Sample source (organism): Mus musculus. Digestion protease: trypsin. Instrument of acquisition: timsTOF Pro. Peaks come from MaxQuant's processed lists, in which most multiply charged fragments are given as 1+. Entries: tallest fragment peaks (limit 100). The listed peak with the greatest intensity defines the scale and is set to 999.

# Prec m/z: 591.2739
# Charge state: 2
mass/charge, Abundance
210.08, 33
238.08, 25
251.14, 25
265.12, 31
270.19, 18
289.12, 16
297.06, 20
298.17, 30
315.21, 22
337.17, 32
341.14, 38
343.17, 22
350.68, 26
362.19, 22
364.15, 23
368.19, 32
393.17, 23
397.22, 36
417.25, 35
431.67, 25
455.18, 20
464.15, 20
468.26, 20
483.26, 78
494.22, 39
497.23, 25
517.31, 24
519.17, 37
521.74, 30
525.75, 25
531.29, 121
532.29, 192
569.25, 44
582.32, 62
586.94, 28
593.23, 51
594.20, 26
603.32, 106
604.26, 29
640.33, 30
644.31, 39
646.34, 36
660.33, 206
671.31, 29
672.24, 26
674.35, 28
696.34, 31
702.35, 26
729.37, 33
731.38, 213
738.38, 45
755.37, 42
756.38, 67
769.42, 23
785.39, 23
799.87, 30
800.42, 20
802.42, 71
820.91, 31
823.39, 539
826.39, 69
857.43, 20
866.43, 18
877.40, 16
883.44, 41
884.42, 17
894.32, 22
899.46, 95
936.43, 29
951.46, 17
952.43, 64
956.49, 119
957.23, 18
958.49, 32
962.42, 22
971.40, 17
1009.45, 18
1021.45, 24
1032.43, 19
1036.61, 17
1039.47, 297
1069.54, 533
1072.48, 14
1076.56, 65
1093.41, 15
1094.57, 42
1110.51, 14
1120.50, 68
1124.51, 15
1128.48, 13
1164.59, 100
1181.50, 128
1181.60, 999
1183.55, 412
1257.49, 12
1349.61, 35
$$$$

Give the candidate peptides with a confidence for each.
AASEYENEIR - 99%

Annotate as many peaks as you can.
b_4-H2O at 341.14, y_3 at 417.25, y_4 at 531.29, y_5 at 660.33, y_6 at 823.39, y_7 at 952.43, y_8-H2O at 1021.45, y_8 at 1039.47, y_9 at 1110.51